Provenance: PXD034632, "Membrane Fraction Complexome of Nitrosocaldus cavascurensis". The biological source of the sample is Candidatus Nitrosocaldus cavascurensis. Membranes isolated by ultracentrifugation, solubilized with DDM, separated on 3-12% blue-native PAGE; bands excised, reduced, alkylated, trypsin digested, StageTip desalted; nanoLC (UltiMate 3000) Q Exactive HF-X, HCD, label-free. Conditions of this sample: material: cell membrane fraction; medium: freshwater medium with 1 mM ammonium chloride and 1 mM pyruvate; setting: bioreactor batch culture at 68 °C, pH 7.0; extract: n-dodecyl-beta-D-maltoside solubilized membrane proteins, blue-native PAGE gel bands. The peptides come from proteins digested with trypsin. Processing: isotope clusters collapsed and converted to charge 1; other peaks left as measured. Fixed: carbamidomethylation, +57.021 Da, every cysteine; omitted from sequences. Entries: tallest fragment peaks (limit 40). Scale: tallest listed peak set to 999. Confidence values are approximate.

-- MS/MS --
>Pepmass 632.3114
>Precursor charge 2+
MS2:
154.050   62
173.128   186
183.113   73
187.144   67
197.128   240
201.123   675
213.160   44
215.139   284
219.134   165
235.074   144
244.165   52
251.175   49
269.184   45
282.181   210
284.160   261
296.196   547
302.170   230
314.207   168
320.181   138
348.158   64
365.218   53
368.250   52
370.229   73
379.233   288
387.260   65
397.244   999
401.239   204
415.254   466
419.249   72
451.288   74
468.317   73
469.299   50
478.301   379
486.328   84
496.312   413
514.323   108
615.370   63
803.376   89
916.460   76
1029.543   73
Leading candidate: SM(+15.99)IISIDDEPK
Certainty: very likely, 90%
Alternatives: none close
Error: +1.4 ppm; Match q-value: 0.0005; From protein: Exosortase/archaeosortase family protein (NCAV_0569, A0A2K5AQ47); Protein positions: 704-714; Taxon: Candidatus Nitrosocaldus; Order not shown by the fragments: S1-M2, S5-E9, P10-K11
Marked peaks: 235.07 = b2; 244.17 = y2; 284.16 = b3-CH4SO; 348.16 = b3; 397.24 = b4-CH4SO; 803.38 = y7; 916.46 = y8; 1029.54 = y9